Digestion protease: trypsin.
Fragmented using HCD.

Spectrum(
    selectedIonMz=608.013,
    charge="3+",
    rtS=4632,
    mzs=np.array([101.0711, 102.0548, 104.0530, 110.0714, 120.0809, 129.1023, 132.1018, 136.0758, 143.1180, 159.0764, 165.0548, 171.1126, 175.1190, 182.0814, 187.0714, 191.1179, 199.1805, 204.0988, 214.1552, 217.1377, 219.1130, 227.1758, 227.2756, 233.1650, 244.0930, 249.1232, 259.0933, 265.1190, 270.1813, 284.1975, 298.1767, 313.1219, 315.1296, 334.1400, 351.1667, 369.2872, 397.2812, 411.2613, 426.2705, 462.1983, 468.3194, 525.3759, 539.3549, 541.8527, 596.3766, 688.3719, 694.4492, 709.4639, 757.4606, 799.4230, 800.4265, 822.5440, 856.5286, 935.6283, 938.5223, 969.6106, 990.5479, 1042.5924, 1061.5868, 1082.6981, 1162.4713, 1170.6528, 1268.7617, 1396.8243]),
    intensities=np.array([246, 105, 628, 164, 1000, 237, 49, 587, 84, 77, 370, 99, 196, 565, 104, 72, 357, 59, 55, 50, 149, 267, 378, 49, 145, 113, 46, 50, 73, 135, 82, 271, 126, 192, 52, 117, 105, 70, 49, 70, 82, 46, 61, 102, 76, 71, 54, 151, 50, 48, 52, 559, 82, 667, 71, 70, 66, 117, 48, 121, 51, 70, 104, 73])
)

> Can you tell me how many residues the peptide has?
16 amino acid residues.

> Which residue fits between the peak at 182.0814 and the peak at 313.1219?
Measured gap 131.0405 versus residue mass 131.0405: a match to methionine (M).

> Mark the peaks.
182.0814  y1
313.1219  y2
227.1758  b2
284.1975  b3
397.2812  b4
525.3759  b5
822.5440  b8
935.6283  b9
468.3194  b9++
1082.6981  b10
541.8527  b10++
1268.7617  b12
1396.8243  b13
199.1805  a2
369.2872  a4
143.1180  int(LG-CO)
159.0764  int(AD-CO)
171.1126  int(LG)
187.0714  int(AD)
191.1179  int(FA-CO)
219.1130  int(FA)
244.0930  int(DQ)
298.1767  int(PTV)
315.1296  int(ADQ)
334.1400  int(FAD)
411.2613  int(PTVI)
426.2705  int(KPTV)
462.1983  int(FADQ)
101.0711  imm. Q
104.0530  imm. M
120.0809  imm. F
136.0758  imm. Y

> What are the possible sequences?
ILGLKPTVIFADQIMY
Chance of being right: 99%

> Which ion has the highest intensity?
You are looking at imm. F at m/z 120.0809, which corresponds to the immonium ion of phenylalanine.

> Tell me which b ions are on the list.
b2, b3, b4, b5, b8, b9, b10, b12 and b13.

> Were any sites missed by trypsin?
None were missed.